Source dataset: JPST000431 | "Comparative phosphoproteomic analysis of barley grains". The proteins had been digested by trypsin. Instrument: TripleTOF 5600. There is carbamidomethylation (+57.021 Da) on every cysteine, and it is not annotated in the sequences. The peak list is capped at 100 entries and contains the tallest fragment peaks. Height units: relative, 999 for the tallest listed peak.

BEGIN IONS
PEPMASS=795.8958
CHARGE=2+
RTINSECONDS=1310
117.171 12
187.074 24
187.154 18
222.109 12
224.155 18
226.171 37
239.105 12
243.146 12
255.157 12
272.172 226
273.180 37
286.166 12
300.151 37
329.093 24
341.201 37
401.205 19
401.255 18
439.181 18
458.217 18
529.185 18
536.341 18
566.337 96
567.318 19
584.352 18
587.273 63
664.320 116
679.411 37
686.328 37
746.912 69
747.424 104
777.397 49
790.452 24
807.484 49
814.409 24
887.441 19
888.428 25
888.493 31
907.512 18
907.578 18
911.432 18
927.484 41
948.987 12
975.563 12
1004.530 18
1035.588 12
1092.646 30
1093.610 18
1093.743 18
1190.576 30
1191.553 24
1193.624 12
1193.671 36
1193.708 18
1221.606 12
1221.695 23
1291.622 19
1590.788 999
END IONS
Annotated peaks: {"272.172": "y2 +PR", "664.320": "y5 +PKS(ph)", "777.397": "y6 +L", "1004.530": "y8 +VQ", "1190.576": "y10 +GE", "1291.622": "y11 +T", "187.074": "b2 +DA", "300.151": "b3 +L", "401.205": "b4 +T", "458.217": "b5 +G", "587.273": "b6 +E", "686.328": "b7 +V", "814.409": "b8 +Q", "927.484": "b9 +L", "566.337": "y5-98", "807.484": "y7-98", "887.441": "y7-18", "888.428": "y7-17", "1035.588": "y9-98", "1193.671": "y11-98", "746.912": "prec-98^2", "1590.788": "prec"}
Call: DALTGEVQLPKS(ph)PR [99%]
Mods: phosphorylation on S12
Formula: C65H112N19O25P
Explained intensity: 72%
Cleavages seen: 9 of 13
Measured neutral mass: 1589.777 Da
Peptide ends: one end was not made by the enzyme
Residues whose order the peaks leave open: D1-A2, P10-S12, P13-R14